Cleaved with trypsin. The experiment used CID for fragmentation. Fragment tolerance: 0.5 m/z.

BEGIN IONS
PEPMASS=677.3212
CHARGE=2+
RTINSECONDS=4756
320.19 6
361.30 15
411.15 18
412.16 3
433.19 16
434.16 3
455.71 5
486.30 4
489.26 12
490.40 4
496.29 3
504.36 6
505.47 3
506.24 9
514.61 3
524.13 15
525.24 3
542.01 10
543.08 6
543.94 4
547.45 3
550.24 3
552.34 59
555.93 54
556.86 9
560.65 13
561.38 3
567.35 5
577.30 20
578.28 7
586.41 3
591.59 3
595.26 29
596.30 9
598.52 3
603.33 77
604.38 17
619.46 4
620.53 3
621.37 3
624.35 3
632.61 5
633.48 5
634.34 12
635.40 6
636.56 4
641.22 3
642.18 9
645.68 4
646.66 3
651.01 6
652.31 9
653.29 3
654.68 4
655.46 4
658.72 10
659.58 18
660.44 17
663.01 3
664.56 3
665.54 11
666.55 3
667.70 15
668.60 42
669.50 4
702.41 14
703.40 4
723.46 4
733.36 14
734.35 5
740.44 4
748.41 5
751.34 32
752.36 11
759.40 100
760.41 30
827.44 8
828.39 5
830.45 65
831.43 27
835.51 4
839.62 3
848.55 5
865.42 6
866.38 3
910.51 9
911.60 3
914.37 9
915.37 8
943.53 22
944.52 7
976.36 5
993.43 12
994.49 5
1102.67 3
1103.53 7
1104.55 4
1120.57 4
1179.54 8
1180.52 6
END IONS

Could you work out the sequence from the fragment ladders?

The neutral mass of the precursor (m/z 677.3212, 2+) is 1352.628 Da.

From the C-terminus, the y series, with water plus one proton (19.018) as its origin:
y2 361.30: +342.28 = possibly R + W
y3 489.26: +127.96 = K/Q
y4 603.33: +114.07 = N
y5 702.41: +99.08 = V
y6 759.40: +56.99 = G
y7 830.45: +71.05 = A
y8 943.53: +113.08 = L/I
y9 1103.53: +160.00 = C(+57.02)
Between the last y ion and the whole peptide (MH+): 250.11 = possibly H + L/I, or S + Y

From the N-terminus, the b series, with one proton (1.007) as its origin:
b(n) 411.15: +410.14 = an unassigned stretch
b(n) 524.13: +112.98 = L/I
b(n) 595.26: +71.13 = A
b(n) 652.31: +57.05 = G
b(n) 751.34: +99.03 = V
b(n) 865.42: +114.08 = N
b(n) 993.43: +128.01 = K/Q
b(n) 1179.54: +186.11 = W
Gap from the last b ion to MH+ - H2O: 156.08 = R

Partial sequence: <gap 250.11>C(+57.02)LAGVN(K/Q)WR. L is written for L/I.

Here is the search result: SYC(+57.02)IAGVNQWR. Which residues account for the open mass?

250.11 = SY (calculated 250.095)
Calculated mass 1352.630 Da; observed 1352.628 Da.

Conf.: confident
Explained peaks: {"y2+": 361.30, "b3+": 411.15, "b3+ iso1": 412.16, "y3+": 489.26, "y3+ iso1": 490.40, "a4+": 496.29, "b4-H2O+": 506.24, "b4+": 524.13, "b4+ iso1": 525.24, "y9++": 552.34, "b5-H2O+": 577.30, "b5-H2O+ iso1": 578.28, "b5+": 595.26, "b5+ iso1": 596.30, "y4+": 603.33, "y4+ iso1": 604.38, "b6+": 652.31, "b6+ iso1": 653.29, "parent-H2O++": 668.60, "y5+": 702.41, "y5+ iso1": 703.40, "b7-H2O+": 733.36, "b7-H2O+ iso1": 734.35, "b7+": 751.34, "b7+ iso1": 752.36, "y6+": 759.40, "y6+ iso1": 760.41, "y7+": 830.45, "y7+ iso1": 831.43, "b8+": 865.42, "b8+ iso1": 866.38, "y8+": 943.53, "y8+ iso1": 944.52, "b9-NH3+": 976.36, "b9+": 993.43, "b9+ iso1": 994.49, "y9+": 1103.53, "y9+ iso1": 1104.55, "b10+": 1179.54, "b10+ iso1": 1180.52}